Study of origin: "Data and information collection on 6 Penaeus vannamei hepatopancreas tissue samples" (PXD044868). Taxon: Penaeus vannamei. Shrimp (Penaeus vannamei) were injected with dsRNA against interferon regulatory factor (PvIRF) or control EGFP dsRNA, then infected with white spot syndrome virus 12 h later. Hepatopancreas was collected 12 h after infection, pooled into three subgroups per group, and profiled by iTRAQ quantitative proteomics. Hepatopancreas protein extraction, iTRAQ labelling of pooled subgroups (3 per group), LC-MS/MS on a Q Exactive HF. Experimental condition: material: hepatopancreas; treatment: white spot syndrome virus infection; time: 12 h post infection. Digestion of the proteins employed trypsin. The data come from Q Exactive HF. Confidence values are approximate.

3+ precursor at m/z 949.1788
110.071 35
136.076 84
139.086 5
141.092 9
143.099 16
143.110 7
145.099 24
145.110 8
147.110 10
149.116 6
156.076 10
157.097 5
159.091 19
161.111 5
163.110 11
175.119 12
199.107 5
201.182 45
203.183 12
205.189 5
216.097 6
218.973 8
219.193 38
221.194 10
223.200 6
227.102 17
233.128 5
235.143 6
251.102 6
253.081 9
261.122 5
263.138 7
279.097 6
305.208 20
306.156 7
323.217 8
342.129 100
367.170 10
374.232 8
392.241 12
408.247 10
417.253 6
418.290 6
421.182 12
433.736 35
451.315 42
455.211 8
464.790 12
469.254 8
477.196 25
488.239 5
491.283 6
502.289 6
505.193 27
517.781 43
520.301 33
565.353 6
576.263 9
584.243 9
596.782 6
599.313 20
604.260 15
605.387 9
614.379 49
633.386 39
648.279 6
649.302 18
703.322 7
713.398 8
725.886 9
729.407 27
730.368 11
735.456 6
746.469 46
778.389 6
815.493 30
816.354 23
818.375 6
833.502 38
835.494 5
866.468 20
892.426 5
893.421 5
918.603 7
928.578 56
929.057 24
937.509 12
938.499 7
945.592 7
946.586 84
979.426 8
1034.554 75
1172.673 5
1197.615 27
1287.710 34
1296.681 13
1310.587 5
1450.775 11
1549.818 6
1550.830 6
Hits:
1) [+304.2054]-SQILSLPEDYVVYPAHDYK[+304.2054] [very strong, 99%]
Modified residues: an iTRAQ 8-plex tag on the N-terminus and an iTRAQ 8-plex tag on K19; Molecular formula: C118[13C]14H201N29[15N]2O38; Calculated mass: 2844.5159 Da; Error: -0.5 ppm; Intensity explained: 65%; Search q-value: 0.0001; Neutral mass: 2844.515 Da; Specificity: one end was not made by the enzyme; Residues the ladder does not order: P7-E8
Assignments:
110.071 → immonium H
136.076 → immonium Y
199.107 → int. PE-CO
227.102 → int. PE
233.128 → int. YP-CO
235.143 → int. YV-CO
251.102 → int. DY-CO
261.122 → int. YP
263.138 → int. YV
279.097 → int. DY
306.156 → int. PAH
342.129 → int. PED
392.241 → b1
421.182 → int. PAHD
433.736 → y4++
451.315 → y1
455.211 → int. LPED
469.254 → y5++
502.289 → b2-H2O
505.193 → int. PEDY
517.781 → y6++
520.301 → b2
584.243 → int. PAHDY
599.313 → y7++
604.260 → int. PEDYV
605.387 → a3
614.379 → y2
633.386 → b3
729.407 → y3
746.469 → b4
815.493 → b5-H2O
833.502 → b5
866.468 → y4
928.578 → b6-H2O
937.509 → y5
946.586 → b6
1034.554 → y6
1172.673 → b8
1197.615 → y7
1287.710 → b9
1296.681 → y8
1450.775 → b10